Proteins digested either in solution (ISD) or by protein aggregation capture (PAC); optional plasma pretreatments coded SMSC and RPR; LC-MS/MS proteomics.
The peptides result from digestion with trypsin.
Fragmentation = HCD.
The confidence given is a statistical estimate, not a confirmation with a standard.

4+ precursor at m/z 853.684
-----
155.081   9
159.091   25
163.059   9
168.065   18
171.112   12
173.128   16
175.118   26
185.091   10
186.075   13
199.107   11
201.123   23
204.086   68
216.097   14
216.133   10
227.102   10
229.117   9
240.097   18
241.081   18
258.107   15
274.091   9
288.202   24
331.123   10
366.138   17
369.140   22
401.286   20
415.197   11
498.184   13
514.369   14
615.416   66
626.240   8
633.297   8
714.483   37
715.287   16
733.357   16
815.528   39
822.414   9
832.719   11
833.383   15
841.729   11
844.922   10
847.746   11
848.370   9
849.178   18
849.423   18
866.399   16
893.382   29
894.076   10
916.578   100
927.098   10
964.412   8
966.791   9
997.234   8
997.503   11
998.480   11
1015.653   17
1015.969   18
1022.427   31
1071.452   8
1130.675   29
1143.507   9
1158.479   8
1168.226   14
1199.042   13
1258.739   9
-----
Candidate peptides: {"EEQEQQAEVSKPTPTPEGTSQDVTTVTLLLR": 0.90}
Modified residues: none
Molecular formula: C144H239N39O56
Calculated mass: 3410.7053 Da
Explained intensity: 59%
Bonds covered: 13 of 30
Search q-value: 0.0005
Neutral mass: 3410.707 Da
Residues the ladder does not order: E1-V9, K11-S20
Peak assignments: y_8 = 916.578, y_5 = 615.416, y_7 = 815.528, y_6 = 714.483, y_10 = 1130.675, y_1 = 175.118, y_2 = 288.202, internal-VT = 201.123, b_3-H2O = 369.140, y_3 = 401.286, precursor-H2O^4 = 849.178, b_2-H2O = 241.081, precursor-NH3^4 = 849.423, internal-EQ-H2O = 240.097, y_9 = 1015.653, internal-VT-CO = 173.128, b_15-NH3^2 = 833.383, internal-EQ = 258.107, internal-SQ = 216.097, y_4 = 514.369, b_22^2 = 1199.042, b_4-H2O = 498.184, internal-PT-CO = 171.112, internal-PT = 199.107, internal-SK = 216.133, internal-PE = 227.102, internal-SQD = 331.123, internal-EV = 229.117, y_11 = 1258.739, b_10 = 1158.479, b_9 = 1071.452, b_5-H2O = 626.240